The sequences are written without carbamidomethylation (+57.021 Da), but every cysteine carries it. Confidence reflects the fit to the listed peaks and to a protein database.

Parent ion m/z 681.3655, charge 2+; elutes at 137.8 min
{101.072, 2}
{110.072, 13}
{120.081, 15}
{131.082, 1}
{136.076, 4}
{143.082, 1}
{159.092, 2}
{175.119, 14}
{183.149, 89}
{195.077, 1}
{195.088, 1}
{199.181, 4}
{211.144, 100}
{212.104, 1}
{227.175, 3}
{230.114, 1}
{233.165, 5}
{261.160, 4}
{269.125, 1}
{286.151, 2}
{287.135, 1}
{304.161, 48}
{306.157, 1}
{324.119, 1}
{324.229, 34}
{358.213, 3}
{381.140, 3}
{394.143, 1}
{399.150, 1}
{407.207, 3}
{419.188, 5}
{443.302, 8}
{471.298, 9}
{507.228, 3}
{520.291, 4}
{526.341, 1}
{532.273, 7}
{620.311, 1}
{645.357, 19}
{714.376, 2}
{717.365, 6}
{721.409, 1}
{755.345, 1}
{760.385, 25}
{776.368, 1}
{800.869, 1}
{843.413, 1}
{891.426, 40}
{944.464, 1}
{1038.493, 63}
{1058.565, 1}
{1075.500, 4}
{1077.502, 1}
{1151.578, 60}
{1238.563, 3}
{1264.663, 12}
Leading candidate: PLLFMDLLDER
Match probability: 99%
PTMs: none | Error: +7.6 ppm | Share of listed intensity explained: 90% | Protein match: U3 small nucleolar RNA-associated protein 4 homolog (UTP4, Q969X6) | Order taken from the database: none
Assignments: F immonium = 120.081, y1 = 175.119, a2 = 183.149, internal-LL-CO = 199.181, b2 = 211.144, internal-LL = 227.175, internal-LF-CO = 233.165, internal-LF = 261.160, y2-H2O = 286.151, y2-NH3 = 287.135, y2 = 304.161, b3 = 324.229, internal-FMD = 394.143, y3 = 419.188, a4 = 443.302, b4 = 471.298, internal-LFMD = 507.228, y4 = 532.273, y5 = 645.357, b6 = 717.365, y6 = 760.385, y7 = 891.426, y8 = 1038.493, b9 = 1058.565, y9 = 1151.578, y10 = 1264.663

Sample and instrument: Biological source: Homo sapiens. Sample conditions: strain: U2OS; material: cells; method: Q Exactive HF. For digestion, trypsin was used. The method of fragmentation was HCD.